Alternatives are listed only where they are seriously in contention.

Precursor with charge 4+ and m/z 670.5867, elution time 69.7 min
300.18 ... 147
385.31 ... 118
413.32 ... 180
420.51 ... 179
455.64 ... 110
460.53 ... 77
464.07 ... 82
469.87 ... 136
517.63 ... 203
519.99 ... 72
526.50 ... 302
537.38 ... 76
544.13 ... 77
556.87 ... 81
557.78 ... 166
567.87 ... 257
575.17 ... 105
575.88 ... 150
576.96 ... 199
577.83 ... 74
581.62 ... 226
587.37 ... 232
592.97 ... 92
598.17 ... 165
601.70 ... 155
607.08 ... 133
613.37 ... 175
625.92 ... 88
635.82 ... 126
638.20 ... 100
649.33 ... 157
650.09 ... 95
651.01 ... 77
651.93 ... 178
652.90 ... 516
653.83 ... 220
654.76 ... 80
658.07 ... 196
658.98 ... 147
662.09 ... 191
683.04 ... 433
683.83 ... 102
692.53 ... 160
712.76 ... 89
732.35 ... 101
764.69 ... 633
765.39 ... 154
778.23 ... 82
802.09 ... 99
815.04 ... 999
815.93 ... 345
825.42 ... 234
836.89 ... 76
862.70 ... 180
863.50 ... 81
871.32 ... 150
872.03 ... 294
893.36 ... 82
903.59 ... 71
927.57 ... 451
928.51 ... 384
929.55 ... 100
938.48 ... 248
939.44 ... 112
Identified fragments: b8++ at 413.32, b9++ at 469.87, b10++ at 526.50, y9++ at 537.38, b11++ at 576.96, y5+ at 587.37, y11++ at 683.04, y12++ at 764.69, y13++ at 815.04, b8+ at 825.42, b9+ at 938.48, b9+ isotope at 939.44
Best candidate: TSLHADEALLTYYQFSHDPFAPR
Match probability: 90%
Mods: none
Precursor error: +15.4 ppm
Matched intensity: 32%
Backbone bonds with an ion: 7 of 22
Measured neutral mass: 2678.318 Da
Residues whose order the peaks leave open: T1-A8, Y13-Q14, F15-D18, P19-R23

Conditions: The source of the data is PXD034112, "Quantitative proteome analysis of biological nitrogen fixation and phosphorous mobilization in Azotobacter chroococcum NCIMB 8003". Label-free quantitative proteomics of the free-living diazotroph Azotobacter chroococcum grown under nitrogen-fixing (diazotrophic) and/or phosphorus-mobilizing conditions. Cells were sampled at matched growth and consumption rates to compare proteome changes between conditions. The dataset was later reanalysed to test how statistical methods affect functional enrichment. Experimental condition: organism: Azotobacter chroococcum; strain: NCIMB 8003; material: cells. Digestion protease: trypsin. Run on Orbitrap Fusion, fragmented with CID. The fragment scans are low resolution (about ±0.5 m/z).